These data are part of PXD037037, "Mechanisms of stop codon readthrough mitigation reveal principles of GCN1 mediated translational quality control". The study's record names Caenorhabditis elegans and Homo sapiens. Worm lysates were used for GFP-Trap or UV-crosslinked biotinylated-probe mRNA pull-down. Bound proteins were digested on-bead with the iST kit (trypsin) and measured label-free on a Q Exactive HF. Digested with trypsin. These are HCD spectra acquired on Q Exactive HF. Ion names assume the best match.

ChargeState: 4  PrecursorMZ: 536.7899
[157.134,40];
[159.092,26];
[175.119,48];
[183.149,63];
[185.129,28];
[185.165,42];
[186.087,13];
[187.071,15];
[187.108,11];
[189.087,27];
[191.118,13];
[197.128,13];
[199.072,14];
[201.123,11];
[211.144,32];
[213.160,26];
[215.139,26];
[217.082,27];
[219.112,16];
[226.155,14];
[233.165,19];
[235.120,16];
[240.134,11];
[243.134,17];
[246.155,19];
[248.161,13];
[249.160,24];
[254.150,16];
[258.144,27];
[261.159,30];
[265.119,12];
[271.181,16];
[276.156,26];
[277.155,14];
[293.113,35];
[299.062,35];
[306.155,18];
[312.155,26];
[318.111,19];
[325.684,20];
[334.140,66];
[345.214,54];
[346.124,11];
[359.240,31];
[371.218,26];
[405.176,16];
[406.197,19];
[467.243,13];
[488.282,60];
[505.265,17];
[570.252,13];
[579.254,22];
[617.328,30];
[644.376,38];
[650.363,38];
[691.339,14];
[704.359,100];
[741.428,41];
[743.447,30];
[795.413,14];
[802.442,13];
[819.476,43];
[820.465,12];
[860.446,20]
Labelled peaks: 248.161 y2 +TK, 345.214 y3 +P, 277.155 y5^2+ +AH, 650.363 y6 +P, 325.684 y6^2+, 820.465 y8 +GL, 211.144 b2 +LP, 691.339 b13^2+, 183.149 a2
Possible peptides:
1) LPLGQATIDHFMGLPAHPTK, 90%
Chemical formula: C98H154N26O26S; Calculated monoisotopic mass: 2143.1248 Da; Precursor error: +2.6 ppm; Intensity explained: 16%; Bond coverage: 7 of 19; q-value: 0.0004; Protein: glutamine synthetase (gln-6, O02225); Position in protein: 10-29; Measured neutral mass: 2143.130 Da; Order not fixed by the main ion series: L1-P2, L3-M12, A16-H17, T19-K20